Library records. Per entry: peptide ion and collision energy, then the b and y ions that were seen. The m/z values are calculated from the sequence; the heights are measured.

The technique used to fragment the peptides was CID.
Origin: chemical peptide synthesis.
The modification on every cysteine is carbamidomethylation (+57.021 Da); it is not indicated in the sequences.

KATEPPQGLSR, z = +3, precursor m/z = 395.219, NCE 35
175.119, 10 = y1
216.632, 30 = y4^2
262.151, 140 = y2
264.145, 30 = b5^2
301.187, 20 = b3
312.671, 100 = b6^2
329.188, 70 = y6^2
375.235, 110 = y3
376.701, 789 = b7^2
377.714, 380 = y7^2
405.211, 90 = b8^2
430.230, 330 = b4
432.257, 999 = y4
461.753, 120 = b9^2
505.269, 20 = b10^2
527.282, 230 = b5
528.278, 90 = y10^2
560.315, 140 = y5
624.335, 30 = b6
657.368, 40 = y6
752.394, 30 = b7
809.415, 10 = b8

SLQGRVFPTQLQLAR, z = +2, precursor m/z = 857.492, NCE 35
329.182, 20 = b3
359.240, 50 = y3
386.203, 20 = b4
415.248, 20 = y7^2
487.299, 60 = y4
493.775, 30 = b9^2
537.309, 40 = y9^2
542.305, 270 = b5
557.804, 40 = b10^2
586.843, 20 = y10^2
600.383, 110 = y5
614.346, 130 = b11^2
641.373, 140 = b6
664.893, 60 = y11^2
678.375, 70 = b12^2
693.404, 160 = y12^2
728.441, 90 = y6
734.917, 40 = b13^2
757.434, 70 = y13^2
770.436, 50 = b14^2
788.441, 589 = b7
813.976, 80 = y14^2
829.489, 130 = y7
885.494, 30 = b8
926.542, 999 = y8
986.542, 60 = b9
1073.610, 679 = y9
1114.600, 170 = b10
1172.679, 519 = y10
1227.684, 140 = b11
1328.780, 20 = y11
1355.743, 190 = b12
1468.827, 60 = b13
1513.860, 20 = y13
1539.864, 280 = b14

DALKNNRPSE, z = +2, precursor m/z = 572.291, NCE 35
187.071, 40 = b2
271.650, 20 = b5^2
300.155, 40 = b3
332.145, 140 = y3
406.722, 50 = b7^2
422.717, 310 = y7^2
428.250, 30 = b4
455.249, 80 = b8^2
479.259, 370 = y8^2
488.246, 70 = y4
498.765, 210 = b9^2
514.778, 709 = y9^2
542.293, 120 = b5
602.289, 170 = y5
656.336, 20 = b6
716.332, 999 = y6
812.437, 230 = b7
844.427, 230 = y7
909.490, 20 = b8
957.511, 40 = y8
996.522, 10 = b9

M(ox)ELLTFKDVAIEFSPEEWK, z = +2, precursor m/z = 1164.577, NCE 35
390.169, 118 = b3
688.330, 646 = y5
751.370, 59 = b6
775.362, 646 = y6
913.454, 59 = y15^2
922.430, 529 = y7
969.996, 176 = y16^2
994.491, 235 = b8
1026.538, 646 = y17^2
1051.473, 999 = y8
1091.524, 118 = b18^2
1093.560, 411 = b9
1235.594, 705 = y10
1277.681, 411 = b11
1334.663, 353 = y11
1406.724, 176 = b12
1449.690, 764 = y12
1553.792, 235 = b13
1577.785, 470 = y13
1640.824, 294 = b14
1724.853, 353 = y14
1825.901, 353 = y15
1866.919, 59 = b16
1938.985, 118 = y16
1995.962, 176 = b17

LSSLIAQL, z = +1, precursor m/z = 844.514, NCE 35
260.160, 10 = y2
288.155, 30 = b3
331.198, 50 = y3
401.239, 160 = b4
444.282, 110 = y4
514.324, 500 = b5
557.366, 130 = y5
585.361, 509 = b6
644.398, 100 = y6
713.419, 999 = b7
731.430, 30 = y7

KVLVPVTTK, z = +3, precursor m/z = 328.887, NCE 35
147.113, 20 = y1
175.108, 20 = y3^2
220.665, 50 = b4^2
228.171, 40 = b2
248.160, 20 = y2
269.192, 260 = b5^2
273.168, 999 = y5^2
318.726, 290 = b6^2
322.703, 330 = y6^2
341.255, 210 = b3
349.208, 500 = y3
369.250, 30 = b7^2
379.245, 569 = y7^2
419.773, 20 = b8^2
428.779, 20 = y8^2
440.323, 639 = b4
448.277, 150 = y4
537.376, 140 = b5
545.329, 260 = y5
636.444, 10 = b6

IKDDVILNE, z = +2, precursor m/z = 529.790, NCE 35
242.186, 93 = b2
262.103, 395 = y2
342.700, 70 = b6^2
357.213, 70 = b3
375.187, 465 = y3
399.242, 70 = b7^2
456.263, 139 = b8^2
472.240, 209 = b4
473.248, 46 = y8^2
488.271, 511 = y4
571.309, 511 = b5
587.340, 116 = y5
684.393, 999 = b6
702.367, 70 = y6
797.477, 859 = b7
817.394, 93 = y7
911.520, 256 = b8
945.489, 46 = y8

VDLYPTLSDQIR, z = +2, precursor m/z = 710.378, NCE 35
288.203, 60 = y2
328.187, 130 = b3
465.256, 100 = y8^2
491.250, 150 = b4
531.289, 30 = y4
546.788, 110 = y9^2
588.303, 20 = b5
603.330, 20 = y10^2
618.321, 120 = y5
660.843, 10 = y11^2
689.350, 20 = b6
731.405, 20 = y6
802.435, 40 = b7
832.452, 30 = y7
889.467, 10 = b8
929.505, 999 = y8
1004.494, 10 = b9
1092.568, 60 = y9
1132.552, 40 = b10
1245.636, 20 = b11

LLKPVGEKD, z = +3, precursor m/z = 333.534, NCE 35
224.606, 20 = y4^2
227.175, 120 = b2
262.140, 280 = y2
276.199, 40 = b5^2
322.666, 30 = y6^2
369.231, 20 = b7^2
386.714, 939 = y7^2
391.182, 10 = y3
443.256, 999 = y8^2
448.204, 160 = y4
644.325, 90 = y6

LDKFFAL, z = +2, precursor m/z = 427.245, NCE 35
132.102, 240 = y1
203.139, 190 = y2
229.118, 300 = b2
252.644, 160 = b4^2
326.179, 40 = b5^2
350.207, 60 = y3
357.213, 40 = b3
361.697, 170 = b6^2
370.703, 30 = y6^2
497.276, 60 = y4
504.282, 60 = b4
625.371, 719 = y5
651.350, 250 = b5
722.387, 999 = b6
740.398, 390 = y6

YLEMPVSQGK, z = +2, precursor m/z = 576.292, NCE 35
204.134, 30 = y2
277.155, 380 = b2
308.177, 40 = y6^2
332.193, 20 = y3
406.197, 400 = b3
419.225, 100 = y4
438.218, 40 = y8^2
494.760, 30 = y9^2
518.293, 30 = y5
537.238, 320 = b4
615.346, 959 = y6
634.291, 10 = b5
733.359, 60 = b6
746.387, 500 = y7
820.391, 10 = b7
875.429, 999 = y8
948.450, 40 = b8
988.513, 30 = y9
1005.471, 10 = b9